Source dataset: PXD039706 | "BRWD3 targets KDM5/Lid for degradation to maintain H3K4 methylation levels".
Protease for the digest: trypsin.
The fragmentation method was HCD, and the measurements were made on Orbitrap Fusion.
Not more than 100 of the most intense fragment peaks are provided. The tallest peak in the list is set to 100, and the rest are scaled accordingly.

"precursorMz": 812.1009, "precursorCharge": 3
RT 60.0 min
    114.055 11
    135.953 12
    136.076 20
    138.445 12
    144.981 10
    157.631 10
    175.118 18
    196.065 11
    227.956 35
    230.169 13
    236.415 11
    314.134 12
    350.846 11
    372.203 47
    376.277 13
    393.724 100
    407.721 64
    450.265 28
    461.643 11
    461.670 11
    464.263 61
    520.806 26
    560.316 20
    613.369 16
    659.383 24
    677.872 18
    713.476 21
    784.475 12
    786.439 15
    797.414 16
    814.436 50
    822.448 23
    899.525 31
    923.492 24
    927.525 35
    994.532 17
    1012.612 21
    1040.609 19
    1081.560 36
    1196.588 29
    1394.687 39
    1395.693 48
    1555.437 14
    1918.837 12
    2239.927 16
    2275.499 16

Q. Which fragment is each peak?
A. {"imm(Y)": 136.076, "y(1)": 175.118, "cleaved tag": 230.169, "internal-PTD": 314.134, "b(4)++": 372.203, "b(5)++": 407.721, "b(6)++": 464.263, "b(7)++": 520.806, "y(5)": 560.316, "y(6)": 659.383, "a(5)": 786.439, "b(5)-NH3": 797.414, "b(5)": 814.436, "y(7)": 822.448, "a(6)": 899.525, "y(8)": 923.492, "b(6)": 927.525, "y(9)": 994.532, "a(7)": 1012.612, "b(7)": 1040.609, "y(10)": 1081.560, "y(11)": 1196.588, "y(13)": 1394.687, "y(13) M+1": 1395.693}

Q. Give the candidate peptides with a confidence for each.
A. (+229.16)-RENNAILPTDSATYVGNTLR
Match confidence: 0.99